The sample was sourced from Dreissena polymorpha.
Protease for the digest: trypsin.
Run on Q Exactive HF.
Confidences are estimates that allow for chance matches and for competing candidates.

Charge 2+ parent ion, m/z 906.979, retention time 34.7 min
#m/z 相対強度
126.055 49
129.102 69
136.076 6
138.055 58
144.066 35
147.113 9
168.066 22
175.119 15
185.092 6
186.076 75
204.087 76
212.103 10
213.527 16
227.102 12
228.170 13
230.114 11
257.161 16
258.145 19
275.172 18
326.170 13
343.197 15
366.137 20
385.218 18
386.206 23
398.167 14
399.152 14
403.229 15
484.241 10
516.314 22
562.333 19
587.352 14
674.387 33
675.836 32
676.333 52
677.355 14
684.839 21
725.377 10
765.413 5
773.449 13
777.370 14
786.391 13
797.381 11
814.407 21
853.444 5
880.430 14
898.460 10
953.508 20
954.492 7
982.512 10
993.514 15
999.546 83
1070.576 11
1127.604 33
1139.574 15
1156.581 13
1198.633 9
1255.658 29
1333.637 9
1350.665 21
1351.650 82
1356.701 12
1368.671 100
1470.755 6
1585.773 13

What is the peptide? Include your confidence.
VKDNTGAGAPEVSALQQK (99%)

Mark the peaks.
mz,ion
147.113,y1
275.172,y2
403.229,y3
516.314,y4
587.352,y5
674.387,y6
773.449,y7
999.546,y9
1070.576,y10
1127.604,y11
1198.633,y12
1255.658,y13
1356.701,y14
1470.755,y15
1585.773,y16
228.170,b2
343.197,b3
814.407,b9
1139.574,b12
129.102,y1-18
257.161,y2-18
258.145,y2-17
385.218,y3-18
386.206,y3-17
982.512,y9-17
326.170,b3-17
797.381,b9-17
898.460,prec-17^2
212.103,internal TGA-18
230.114,internal TGA
484.241,internal PEVSA

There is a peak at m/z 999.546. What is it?
The ion y9 accounts for m/z 999.546: the last 9 residues (PEVSALQQK), charge 1+.